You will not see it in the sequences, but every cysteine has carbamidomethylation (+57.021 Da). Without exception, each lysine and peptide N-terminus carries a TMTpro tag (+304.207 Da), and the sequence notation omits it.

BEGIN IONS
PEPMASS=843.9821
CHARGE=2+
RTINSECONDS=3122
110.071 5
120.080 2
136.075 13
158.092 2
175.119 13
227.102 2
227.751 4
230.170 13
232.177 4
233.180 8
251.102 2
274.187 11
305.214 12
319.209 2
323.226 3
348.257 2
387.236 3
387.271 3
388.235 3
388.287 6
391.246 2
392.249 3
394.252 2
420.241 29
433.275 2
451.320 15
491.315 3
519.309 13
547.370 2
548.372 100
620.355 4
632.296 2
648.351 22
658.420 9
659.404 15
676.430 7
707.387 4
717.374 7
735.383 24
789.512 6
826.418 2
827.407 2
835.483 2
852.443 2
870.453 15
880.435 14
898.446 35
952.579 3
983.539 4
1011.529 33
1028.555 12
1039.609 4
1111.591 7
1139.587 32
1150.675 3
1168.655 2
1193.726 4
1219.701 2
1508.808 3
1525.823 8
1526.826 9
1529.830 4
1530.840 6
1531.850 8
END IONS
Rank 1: DVESYLQPK (confidence 0.99)
Theoretical neutral mass: 1685.9485 Da
Precursor error: +0.7 ppm
Cleavages seen: 8 of 8
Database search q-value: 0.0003
From protein: PIN2/TERF1-interacting telomerase inhibitor 1 (PINX1, Q96BK5)
Residues: 223-231
Protein's organism: Homo sapiens
Measured neutral mass: 1685.950 Da
Peaks accounted for: immonium Y at 136.075, internal SY at 251.102, cleaved tag at 305.214, a1 at 392.249, b1 at 420.241, y1 at 451.320, a2 at 491.315, b2 at 519.309, y2 at 548.372, a3 at 620.355, b3 at 648.351, y3-18 at 658.420, y3-17 at 659.404, y3 at 676.430, a4 at 707.387, b4-18 at 717.374, b4 at 735.383, y4 at 789.512, a5 at 870.453, b5-18 at 880.435, b5 at 898.446, y5 at 952.579, a6 at 983.539, b6 at 1011.529, y6 at 1039.609, a7 at 1111.591, b7 at 1139.587, y7 at 1168.655

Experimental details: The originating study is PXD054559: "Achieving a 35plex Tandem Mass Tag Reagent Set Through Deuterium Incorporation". The sample was obtained from Homo sapiens. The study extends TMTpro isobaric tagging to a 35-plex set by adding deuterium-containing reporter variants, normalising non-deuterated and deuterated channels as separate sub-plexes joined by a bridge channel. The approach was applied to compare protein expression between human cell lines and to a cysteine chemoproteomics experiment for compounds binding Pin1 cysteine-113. Sample conditions: material: cells. Proteolysis: trypsin. Fragmented by HCD.